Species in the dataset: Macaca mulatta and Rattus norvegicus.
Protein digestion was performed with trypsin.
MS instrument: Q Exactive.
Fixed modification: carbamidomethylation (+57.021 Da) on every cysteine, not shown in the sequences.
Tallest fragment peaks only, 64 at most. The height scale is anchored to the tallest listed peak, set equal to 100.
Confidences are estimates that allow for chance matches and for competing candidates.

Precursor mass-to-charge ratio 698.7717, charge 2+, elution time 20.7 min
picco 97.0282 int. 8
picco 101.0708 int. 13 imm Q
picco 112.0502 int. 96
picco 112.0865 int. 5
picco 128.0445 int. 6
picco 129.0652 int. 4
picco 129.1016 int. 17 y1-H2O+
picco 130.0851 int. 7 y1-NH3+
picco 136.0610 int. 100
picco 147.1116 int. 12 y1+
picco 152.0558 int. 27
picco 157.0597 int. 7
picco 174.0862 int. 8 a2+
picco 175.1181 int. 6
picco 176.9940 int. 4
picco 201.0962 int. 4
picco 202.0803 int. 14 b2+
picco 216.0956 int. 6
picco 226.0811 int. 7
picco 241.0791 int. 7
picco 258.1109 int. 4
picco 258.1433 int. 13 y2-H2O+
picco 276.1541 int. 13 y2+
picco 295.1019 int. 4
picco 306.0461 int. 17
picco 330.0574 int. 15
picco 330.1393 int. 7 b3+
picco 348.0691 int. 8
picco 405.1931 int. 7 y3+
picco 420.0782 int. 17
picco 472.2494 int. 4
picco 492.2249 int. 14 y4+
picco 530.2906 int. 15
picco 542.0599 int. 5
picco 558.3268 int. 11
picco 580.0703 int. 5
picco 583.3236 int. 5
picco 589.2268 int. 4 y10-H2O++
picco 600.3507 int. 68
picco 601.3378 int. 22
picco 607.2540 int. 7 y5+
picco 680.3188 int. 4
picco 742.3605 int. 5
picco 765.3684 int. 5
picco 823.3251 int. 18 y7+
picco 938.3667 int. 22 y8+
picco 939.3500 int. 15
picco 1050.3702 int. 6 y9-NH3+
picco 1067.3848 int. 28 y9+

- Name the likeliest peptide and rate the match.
  NSQEDSEDSEEK (confident)

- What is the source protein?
  Nuclear ubiquitous casein and cyclin-dependent kinase substrate 1 (Nucks1, Q9EPJ0, Rattus norvegicus), residues 53 to 64; number of other genes with the same peptide: 2.

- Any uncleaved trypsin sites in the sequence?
  There are none.

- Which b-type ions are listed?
  b2 and b3.

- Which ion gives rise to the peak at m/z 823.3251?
  m/z 823.3251 is due to y7+, that is, the last 7 residues (SEDSEEK), charge 1+.